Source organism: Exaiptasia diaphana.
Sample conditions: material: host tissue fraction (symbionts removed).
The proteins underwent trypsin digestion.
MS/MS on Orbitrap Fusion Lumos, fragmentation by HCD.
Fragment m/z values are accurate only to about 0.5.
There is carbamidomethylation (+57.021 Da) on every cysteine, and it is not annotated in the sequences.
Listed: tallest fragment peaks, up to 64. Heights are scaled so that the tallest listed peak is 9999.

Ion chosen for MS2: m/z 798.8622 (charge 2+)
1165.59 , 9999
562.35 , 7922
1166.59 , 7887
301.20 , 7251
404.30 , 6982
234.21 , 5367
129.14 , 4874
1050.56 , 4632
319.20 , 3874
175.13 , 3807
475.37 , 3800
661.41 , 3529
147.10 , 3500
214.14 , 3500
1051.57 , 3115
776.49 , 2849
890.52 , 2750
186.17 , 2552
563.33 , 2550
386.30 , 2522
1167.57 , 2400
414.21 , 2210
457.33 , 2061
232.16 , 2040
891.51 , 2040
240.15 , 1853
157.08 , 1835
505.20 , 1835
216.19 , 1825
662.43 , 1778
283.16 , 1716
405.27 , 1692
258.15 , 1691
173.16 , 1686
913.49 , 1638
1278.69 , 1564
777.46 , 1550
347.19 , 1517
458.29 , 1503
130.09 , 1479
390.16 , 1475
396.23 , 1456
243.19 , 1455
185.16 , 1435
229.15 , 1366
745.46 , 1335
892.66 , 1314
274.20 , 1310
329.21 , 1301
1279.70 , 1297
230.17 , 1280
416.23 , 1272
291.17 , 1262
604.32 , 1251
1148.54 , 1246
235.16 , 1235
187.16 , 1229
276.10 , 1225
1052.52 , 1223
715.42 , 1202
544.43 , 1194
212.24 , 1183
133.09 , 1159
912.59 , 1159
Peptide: SSGSIDCNDVSAGLSK (prob. 99%)
Modifications: only the fixed ones; Calculated monoisotopic mass: 1595.7097 Da; Precursor mass error: +0.1 ppm; Bonds covered: 13 of 15; Source protein: Thyroglobulin type-1 domain-containing protein (A0A913YJY1); Position in protein: 273-288; Protein's organism: Exaiptasia diaphana; Observed mass: 1595.710 Da; Stretches of unproven order: S15-K16
Fragment annotation: 234.21 y2, 347.19 y3, 404.30 y4, 475.37 y5, 562.35 y6, 661.41 y7, 776.49 y8, 890.52 y9, 1050.56 y10, 1165.59 y11, 1278.69 y12, 175.13 b2, 232.16 b3, 319.20 b4, 129.14 y1-H2O, 216.19 y2-H2O, 386.30 y4-H2O, 457.33 y5-H2O, 1148.54 y11-NH3, 157.08 b2-H2O, 214.14 b3-H2O, 301.20 b4-H2O, 414.21 b5-H2O, 291.17 a4, 147.10 a2 or y1, 405.27 y4 13C, 563.33 y6 13C, 662.43 y7 13C, 777.46 y8 13C, 1051.57 y10 13C, 1166.59 y11 13C, 1279.70 y12 13C